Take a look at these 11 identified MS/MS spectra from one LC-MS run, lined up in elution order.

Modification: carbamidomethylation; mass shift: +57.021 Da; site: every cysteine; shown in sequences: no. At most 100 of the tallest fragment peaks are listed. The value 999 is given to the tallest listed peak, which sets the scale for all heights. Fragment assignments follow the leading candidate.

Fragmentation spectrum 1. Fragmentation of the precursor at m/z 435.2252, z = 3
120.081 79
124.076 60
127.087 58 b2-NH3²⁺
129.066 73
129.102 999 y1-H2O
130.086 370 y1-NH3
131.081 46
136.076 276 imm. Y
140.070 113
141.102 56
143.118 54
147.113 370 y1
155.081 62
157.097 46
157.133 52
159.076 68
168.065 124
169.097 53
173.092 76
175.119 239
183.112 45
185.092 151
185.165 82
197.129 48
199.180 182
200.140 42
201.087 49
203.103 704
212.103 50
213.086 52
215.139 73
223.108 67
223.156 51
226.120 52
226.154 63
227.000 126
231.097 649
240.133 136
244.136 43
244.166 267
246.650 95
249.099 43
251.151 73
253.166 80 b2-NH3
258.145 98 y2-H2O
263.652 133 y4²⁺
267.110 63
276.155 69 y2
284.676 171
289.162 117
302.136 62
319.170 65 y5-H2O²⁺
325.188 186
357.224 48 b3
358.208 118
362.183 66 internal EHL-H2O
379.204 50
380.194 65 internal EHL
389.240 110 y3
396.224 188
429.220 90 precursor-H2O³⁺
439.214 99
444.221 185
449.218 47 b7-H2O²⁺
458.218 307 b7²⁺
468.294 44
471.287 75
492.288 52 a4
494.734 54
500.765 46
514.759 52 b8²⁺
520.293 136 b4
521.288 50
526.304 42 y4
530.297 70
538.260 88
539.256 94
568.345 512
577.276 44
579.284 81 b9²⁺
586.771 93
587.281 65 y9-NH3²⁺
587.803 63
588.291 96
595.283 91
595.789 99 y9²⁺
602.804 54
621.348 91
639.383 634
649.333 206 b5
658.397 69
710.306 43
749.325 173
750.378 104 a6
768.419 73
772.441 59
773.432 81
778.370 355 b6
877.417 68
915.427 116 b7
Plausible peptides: {"IRSYEEHLEK": "99%"}
Precursor mass error: -2.3 ppm; Intensity explained: 35%; Source protein: Small ribosomal subunit protein uS15m (MRPS15, P82914); Position in protein: 136-145; Order not fixed by the main ion series: R2-S3

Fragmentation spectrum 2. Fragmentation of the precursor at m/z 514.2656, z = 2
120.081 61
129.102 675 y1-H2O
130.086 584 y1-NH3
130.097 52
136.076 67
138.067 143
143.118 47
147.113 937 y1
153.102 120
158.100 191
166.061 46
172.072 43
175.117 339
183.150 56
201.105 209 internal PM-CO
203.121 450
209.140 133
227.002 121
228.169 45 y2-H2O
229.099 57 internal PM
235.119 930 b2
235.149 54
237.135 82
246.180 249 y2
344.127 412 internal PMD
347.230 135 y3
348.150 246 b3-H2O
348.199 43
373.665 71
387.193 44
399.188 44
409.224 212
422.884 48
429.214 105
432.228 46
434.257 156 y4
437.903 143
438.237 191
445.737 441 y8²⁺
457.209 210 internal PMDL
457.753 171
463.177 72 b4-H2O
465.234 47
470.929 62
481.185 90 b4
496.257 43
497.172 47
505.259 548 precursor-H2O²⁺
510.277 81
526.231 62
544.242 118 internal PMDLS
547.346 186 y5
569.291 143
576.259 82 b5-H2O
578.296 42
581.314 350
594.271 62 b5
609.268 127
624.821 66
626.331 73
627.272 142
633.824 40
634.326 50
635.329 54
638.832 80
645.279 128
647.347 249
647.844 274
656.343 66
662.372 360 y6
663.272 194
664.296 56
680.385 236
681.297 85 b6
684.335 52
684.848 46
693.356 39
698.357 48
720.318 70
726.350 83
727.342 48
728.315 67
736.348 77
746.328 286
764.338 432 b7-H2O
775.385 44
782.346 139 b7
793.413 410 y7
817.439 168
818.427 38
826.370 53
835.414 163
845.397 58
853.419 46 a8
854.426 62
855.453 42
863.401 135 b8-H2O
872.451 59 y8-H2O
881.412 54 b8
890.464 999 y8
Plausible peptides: {"HPMDLSTVK": "99%"}
Precursor mass error: -0.2 ppm; Intensity explained: 56%; Order not fixed by the main ion series: none

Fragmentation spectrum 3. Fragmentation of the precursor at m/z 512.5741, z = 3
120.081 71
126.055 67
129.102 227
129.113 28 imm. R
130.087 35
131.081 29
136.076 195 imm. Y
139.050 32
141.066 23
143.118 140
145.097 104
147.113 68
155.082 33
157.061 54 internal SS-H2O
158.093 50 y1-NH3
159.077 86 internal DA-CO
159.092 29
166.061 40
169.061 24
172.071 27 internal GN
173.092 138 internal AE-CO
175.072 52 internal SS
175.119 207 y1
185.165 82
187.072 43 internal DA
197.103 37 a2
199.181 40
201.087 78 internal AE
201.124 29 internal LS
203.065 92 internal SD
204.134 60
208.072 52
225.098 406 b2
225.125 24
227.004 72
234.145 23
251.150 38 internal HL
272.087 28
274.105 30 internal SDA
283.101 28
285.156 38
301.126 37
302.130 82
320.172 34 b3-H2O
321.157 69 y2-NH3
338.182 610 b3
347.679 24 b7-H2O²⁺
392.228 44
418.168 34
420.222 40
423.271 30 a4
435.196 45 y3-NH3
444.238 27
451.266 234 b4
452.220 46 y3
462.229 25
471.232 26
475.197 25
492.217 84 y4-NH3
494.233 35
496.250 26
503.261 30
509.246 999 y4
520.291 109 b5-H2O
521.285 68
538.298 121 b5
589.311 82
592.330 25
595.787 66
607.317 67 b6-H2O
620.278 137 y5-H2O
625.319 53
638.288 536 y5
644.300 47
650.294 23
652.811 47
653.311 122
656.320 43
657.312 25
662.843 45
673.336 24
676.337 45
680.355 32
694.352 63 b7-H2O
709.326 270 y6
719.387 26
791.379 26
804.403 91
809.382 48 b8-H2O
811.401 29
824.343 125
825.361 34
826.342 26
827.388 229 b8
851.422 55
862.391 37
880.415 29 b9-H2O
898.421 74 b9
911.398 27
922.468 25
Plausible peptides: {"SHLLSSSDAEGNYR": "99%"}
Precursor mass error: -0.5 ppm; Intensity explained: 64%; Source protein: Nucleosome-remodeling factor subunit BPTF (BPTF, Q12830); Position in protein: 1611-1624; Order not fixed by the main ion series: S1-H2, S6-D8, N12-Y13

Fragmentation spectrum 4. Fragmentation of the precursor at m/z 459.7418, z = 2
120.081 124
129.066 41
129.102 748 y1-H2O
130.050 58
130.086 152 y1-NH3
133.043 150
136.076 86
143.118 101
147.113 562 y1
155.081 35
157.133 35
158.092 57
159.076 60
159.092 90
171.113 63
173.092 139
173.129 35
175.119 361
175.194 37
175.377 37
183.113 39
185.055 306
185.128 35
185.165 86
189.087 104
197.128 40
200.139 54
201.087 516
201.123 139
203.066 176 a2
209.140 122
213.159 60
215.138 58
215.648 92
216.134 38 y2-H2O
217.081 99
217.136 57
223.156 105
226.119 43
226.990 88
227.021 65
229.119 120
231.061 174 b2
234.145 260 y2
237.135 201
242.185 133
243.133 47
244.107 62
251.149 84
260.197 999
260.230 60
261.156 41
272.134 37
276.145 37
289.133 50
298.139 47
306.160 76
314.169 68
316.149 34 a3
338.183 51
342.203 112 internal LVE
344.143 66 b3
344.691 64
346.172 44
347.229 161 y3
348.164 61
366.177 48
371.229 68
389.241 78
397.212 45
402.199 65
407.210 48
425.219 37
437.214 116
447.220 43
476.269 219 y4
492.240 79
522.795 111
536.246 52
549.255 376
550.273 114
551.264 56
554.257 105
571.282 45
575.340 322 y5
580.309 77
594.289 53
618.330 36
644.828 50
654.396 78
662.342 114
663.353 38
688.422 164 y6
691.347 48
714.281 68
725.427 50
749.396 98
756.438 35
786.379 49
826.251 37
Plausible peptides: {"DDLVELSK": "99%"}
Precursor mass error: -1.7 ppm; Intensity explained: 28%; Source protein: Pumilio homolog 3 (PUM3, Q15397); Position in protein: 204-211; Order not fixed by the main ion series: none
Further peaks fit a co-eluting peptide: HVTSECLGWMR, charge 3, m/z 459.21; its peaks: y1 175.119, b2 237.135, y2 306.160, b3 338.183, y3 492.240, b5 554.257, y5 662.342

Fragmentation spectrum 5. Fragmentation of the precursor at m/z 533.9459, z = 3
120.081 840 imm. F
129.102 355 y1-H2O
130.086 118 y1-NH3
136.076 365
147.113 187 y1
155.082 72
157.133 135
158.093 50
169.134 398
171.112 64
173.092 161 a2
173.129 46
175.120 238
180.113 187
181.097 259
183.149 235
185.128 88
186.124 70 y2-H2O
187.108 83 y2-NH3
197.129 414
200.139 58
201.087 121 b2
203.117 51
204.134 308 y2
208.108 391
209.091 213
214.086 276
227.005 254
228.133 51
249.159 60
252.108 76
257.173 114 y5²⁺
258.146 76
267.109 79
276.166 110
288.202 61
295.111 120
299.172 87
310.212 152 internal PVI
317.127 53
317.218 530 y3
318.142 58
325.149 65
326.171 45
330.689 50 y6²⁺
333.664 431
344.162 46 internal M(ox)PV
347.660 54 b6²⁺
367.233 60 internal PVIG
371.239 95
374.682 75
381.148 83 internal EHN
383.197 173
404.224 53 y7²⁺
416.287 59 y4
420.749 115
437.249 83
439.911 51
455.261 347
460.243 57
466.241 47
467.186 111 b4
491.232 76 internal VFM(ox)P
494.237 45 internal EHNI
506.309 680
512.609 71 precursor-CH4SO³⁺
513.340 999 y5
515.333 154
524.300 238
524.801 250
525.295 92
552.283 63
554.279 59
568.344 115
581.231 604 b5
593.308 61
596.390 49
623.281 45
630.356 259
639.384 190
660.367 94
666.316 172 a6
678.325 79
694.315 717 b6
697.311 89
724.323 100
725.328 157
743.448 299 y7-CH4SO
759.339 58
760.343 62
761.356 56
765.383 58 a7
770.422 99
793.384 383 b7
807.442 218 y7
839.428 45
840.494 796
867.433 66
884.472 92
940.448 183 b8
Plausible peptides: {"AEEHNIVFM(ox)PVIGK": "99%"}
Precursor mass error: +2.0 ppm; Intensity explained: 42%; Source protein: Tuftelin-interacting protein 11 (TFIP11, Q9UBB9); Position in protein: 781-794; Order not fixed by the main ion series: A1-E2, E3-H4
Further peaks fit a co-eluting peptide: ALNMAIPGGPK, charge 2, m/z 534.80; its peaks: b2 185.128, b3 299.172, y5 455.261, y6 568.344, y7 639.384, y8 770.422

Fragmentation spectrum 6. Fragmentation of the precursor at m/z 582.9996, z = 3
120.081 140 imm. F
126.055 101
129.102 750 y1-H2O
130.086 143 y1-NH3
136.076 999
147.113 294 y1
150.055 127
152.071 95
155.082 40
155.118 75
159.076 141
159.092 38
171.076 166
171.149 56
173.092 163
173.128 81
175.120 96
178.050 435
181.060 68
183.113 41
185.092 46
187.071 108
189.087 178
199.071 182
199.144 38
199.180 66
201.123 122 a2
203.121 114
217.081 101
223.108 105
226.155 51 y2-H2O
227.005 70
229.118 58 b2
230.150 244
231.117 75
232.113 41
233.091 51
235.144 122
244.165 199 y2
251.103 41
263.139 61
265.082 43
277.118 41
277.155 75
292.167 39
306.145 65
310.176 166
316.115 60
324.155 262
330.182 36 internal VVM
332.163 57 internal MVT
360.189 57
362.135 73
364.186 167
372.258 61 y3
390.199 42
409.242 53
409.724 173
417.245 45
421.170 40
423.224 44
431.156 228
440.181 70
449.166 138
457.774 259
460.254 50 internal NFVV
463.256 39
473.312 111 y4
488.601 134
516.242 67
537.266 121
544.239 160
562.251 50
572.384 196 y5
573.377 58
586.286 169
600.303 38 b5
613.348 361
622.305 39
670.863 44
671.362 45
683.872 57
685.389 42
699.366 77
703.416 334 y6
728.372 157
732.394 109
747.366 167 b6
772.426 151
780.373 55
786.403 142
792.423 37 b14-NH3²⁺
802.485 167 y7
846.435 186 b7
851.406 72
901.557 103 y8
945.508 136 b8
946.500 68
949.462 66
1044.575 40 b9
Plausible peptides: {"IDEKNFVVVMVTKPK": "99%"}
Precursor mass error: +1.1 ppm; Intensity explained: 28%; Source protein: UV excision repair protein RAD23 homolog B (RAD23B, P54727); Position in protein: 64-78; Order not fixed by the main ion series: I1-D2, E3-N5

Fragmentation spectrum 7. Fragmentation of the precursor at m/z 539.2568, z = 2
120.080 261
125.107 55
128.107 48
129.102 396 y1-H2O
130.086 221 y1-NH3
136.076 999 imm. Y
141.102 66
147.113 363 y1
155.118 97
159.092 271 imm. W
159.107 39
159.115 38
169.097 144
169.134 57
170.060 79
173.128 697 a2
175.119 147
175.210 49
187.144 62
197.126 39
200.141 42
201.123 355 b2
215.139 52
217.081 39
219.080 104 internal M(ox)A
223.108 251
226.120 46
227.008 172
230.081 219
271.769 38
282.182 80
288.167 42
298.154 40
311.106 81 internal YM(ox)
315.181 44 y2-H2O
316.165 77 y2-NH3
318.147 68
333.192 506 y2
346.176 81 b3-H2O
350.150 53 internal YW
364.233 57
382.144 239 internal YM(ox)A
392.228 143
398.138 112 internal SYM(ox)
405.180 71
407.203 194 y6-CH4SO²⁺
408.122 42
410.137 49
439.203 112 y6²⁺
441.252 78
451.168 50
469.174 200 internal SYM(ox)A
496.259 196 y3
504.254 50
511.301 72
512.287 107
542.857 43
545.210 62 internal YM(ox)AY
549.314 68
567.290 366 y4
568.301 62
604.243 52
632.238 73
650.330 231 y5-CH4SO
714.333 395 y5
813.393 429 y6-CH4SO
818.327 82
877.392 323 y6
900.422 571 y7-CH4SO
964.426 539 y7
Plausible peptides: {"LSYM(ox)AYWK": "99%"}
Precursor mass error: -1.0 ppm; Intensity explained: 71%; Source protein: Histone acetyltransferase KAT6A (KAT6A, Q92794); Position in protein: 689-696; Order not fixed by the main ion series: none

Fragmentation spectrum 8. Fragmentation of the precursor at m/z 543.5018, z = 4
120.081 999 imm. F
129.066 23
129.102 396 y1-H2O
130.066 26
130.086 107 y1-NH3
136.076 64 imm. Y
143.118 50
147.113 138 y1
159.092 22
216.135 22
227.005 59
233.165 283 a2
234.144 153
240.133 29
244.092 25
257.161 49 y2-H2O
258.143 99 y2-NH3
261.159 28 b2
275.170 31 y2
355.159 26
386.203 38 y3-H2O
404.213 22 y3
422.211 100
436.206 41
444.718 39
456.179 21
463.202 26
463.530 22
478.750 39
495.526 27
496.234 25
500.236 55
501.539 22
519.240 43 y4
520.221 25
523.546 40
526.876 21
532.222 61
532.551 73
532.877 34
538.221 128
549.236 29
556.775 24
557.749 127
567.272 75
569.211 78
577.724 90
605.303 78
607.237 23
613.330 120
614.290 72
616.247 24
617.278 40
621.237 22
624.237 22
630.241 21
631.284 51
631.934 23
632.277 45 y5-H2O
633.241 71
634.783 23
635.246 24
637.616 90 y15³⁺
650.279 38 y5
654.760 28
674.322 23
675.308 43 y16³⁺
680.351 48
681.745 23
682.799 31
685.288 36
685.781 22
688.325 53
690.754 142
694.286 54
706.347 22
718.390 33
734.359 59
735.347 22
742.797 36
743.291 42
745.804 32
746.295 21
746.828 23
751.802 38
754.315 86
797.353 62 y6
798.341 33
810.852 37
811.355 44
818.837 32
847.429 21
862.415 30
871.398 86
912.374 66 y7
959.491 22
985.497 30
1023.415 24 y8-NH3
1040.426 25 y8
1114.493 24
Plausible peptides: {"FLGLYRDEHQDFMDEQK": "99%"}
Precursor mass error: -0.4 ppm; Intensity explained: 43%; Source protein: Small ribosomal subunit protein mS33 (MRPS33, Q9Y291); Position in protein: 67-83; Order not fixed by the main ion series: G3-H9

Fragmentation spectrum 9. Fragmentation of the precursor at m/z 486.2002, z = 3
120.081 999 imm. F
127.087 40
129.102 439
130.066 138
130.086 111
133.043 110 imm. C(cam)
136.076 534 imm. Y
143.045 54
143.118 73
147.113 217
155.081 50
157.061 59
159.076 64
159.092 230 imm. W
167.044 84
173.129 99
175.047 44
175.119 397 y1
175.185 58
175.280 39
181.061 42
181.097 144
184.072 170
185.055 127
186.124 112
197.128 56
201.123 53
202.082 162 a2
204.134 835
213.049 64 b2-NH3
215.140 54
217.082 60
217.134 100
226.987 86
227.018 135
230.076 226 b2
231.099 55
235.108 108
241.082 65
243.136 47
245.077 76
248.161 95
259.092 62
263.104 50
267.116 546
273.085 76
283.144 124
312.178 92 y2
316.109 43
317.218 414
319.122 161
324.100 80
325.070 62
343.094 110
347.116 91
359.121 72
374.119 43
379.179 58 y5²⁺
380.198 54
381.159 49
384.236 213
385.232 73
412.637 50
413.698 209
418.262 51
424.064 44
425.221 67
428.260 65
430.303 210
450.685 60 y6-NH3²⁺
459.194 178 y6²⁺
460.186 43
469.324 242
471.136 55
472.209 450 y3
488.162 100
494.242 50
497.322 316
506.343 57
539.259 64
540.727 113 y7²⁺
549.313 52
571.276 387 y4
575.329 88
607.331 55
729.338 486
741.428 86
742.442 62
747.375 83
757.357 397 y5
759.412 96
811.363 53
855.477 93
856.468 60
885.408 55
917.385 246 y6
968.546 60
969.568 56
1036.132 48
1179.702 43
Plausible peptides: {"NDFYCWVCHR": "99%"}
Precursor mass error: -1.7 ppm; Intensity explained: 33%; Source protein: MYND-type zinc finger-containing chromatin reader ZMYND8 (ZMYND8, Q9ULU4); Position in protein: 87-96; Order not fixed by the main ion series: N1-D2

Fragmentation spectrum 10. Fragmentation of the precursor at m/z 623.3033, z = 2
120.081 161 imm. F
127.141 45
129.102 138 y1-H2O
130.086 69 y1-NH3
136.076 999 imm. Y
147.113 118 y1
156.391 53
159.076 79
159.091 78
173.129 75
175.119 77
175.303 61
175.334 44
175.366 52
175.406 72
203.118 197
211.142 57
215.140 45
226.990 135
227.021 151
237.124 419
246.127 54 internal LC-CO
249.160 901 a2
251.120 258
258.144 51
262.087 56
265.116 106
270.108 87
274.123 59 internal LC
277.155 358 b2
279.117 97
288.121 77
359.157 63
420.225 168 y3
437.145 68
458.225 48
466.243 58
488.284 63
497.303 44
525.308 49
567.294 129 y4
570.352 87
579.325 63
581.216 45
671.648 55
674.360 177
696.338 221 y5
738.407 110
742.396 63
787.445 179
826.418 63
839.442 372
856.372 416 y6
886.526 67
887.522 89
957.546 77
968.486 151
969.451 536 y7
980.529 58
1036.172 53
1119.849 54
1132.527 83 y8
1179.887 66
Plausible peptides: {"LYLCEFCLK": "99%"}
Precursor mass error: -1.0 ppm; Intensity explained: 49%; Order not fixed by the main ion series: C7-L8

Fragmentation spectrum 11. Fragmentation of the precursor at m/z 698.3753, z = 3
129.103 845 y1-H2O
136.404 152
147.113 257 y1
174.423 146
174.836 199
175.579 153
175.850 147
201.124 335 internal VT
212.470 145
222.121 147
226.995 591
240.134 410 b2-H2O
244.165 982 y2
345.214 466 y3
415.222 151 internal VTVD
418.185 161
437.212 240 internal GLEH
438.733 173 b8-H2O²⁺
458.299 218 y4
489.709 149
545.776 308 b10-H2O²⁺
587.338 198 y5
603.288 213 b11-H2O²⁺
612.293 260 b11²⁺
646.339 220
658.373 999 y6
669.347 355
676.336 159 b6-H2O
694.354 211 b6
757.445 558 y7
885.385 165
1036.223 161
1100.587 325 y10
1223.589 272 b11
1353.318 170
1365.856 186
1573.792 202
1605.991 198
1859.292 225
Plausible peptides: {"EKGLEHVTVDDLVAEITPK": "99%"}
Precursor mass error: -0.5 ppm; Intensity explained: 66%; Source protein: Transcription and mRNA export factor ENY2 (ENY2, Q9NPA8); Position in protein: 56-74; Order not fixed by the main ion series: E1-H6, V7-V9

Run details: Sampled organism(s): Homo sapiens. Protein digestion was performed with trypsin. Instrument: Orbitrap Exploris 480, HCD.